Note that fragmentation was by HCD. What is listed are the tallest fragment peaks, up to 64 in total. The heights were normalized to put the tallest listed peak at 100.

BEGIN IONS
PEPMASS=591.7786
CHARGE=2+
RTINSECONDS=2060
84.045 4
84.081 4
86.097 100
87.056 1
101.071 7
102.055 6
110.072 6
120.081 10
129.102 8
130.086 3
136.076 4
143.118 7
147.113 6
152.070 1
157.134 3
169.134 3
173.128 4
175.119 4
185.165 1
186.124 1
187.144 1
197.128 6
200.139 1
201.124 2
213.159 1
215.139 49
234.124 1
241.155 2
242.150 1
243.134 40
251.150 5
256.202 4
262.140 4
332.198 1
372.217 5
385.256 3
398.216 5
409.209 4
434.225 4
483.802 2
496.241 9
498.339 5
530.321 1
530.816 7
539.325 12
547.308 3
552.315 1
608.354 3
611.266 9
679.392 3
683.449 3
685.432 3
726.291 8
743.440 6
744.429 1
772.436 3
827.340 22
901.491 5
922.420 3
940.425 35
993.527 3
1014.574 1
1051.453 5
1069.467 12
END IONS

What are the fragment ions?
| m/z | ion |
|---|---|
| 147.11 | y1 +K |
| 262.14 | y2 +D |
| 409.21 | y3 +F |
| 496.24 | y4 +S |
| 611.27 | y5 +D |
| 726.29 | y6 +D |
| 827.34 | y7 +T |
| 940.43 | y8 +L |
| 1069.47 | y9 +E |
| 243.13 | b2 +IE |
| 129.10 | y1-H2O |
| 130.09 | y1-NH3 |
| 922.42 | y8-H2O |
| 1051.45 | y9-H2O |
| 215.14 | a2 |
| 84.05 | imm E-H2O |
| 84.08 | imm K-NH3 |
| 86.10 | imm L/I |
| 102.06 | imm E |
| 120.08 | imm F |

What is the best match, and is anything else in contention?
IELTDDSFDK
Confidence: high

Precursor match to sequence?
Taking 591.7799 as the calculated m/z, the error equals -2.2 ppm.

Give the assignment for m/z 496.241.
Assignment for m/z 496.241: y4, i.e. the last 4 residues (SFDK), charge 1+.

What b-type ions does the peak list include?
b2.

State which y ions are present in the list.
y1, y2, y3, y4, y5, y6, y7, y8 and y9.